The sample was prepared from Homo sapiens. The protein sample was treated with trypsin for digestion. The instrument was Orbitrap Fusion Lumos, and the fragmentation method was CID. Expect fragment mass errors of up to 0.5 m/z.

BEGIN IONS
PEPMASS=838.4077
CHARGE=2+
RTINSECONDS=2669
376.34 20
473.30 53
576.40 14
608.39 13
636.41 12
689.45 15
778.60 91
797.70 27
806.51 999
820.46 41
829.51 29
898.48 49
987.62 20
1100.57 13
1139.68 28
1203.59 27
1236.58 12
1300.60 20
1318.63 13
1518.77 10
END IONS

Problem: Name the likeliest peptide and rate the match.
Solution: (tmt)-QDYM(ox)DAMAEK(tmt)
Match confidence: 0.99
Other candidates: none in contention

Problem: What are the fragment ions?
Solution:
m/z 778.60: y5
m/z 473.30: b2
m/z 898.48: b5
m/z 829.51: precursor-H2O 2+
m/z 1203.59: y8
m/z 376.34: y1
m/z 689.45: y4-H2O
m/z 576.40: y3
m/z 608.39: a3
m/z 1318.63: y9
m/z 1100.57: b7
m/z 636.41: b3

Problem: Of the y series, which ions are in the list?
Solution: y1, y3, y5, y8 and y9.

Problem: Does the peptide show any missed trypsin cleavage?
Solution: None.

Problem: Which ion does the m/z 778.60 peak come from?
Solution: m/z: 778.60 | Ion: y5 | Description: the last 5 residues (AMAEK), charge 1+